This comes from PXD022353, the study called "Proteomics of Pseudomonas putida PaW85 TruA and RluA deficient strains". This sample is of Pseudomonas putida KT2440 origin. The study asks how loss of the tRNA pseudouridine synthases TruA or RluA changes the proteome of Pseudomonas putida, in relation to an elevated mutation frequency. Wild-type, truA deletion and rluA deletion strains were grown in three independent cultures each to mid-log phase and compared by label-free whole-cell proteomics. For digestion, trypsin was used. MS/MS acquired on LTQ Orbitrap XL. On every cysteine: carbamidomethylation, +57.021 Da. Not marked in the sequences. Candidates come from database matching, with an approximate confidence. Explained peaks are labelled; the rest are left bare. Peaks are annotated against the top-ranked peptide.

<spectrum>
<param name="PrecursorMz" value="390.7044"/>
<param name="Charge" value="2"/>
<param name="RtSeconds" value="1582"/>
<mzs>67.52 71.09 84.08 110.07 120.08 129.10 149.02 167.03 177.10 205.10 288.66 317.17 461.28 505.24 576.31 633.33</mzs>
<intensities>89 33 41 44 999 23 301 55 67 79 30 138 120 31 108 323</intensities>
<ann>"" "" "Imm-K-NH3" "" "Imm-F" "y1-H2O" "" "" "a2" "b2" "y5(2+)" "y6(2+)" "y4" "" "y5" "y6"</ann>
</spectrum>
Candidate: FGDSARK (prob. 90%)
Formula: C33H53N11O11
Calculated monoisotopic mass: 779.3926 Da
Matched intensity: 78%
Backbone bonds with an ion: 3 of 6
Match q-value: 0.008
Protein match: Chaperonin GroEL (groEL, Q88N55)
Residues: 8-14
Residues the ladder does not order: S4-K7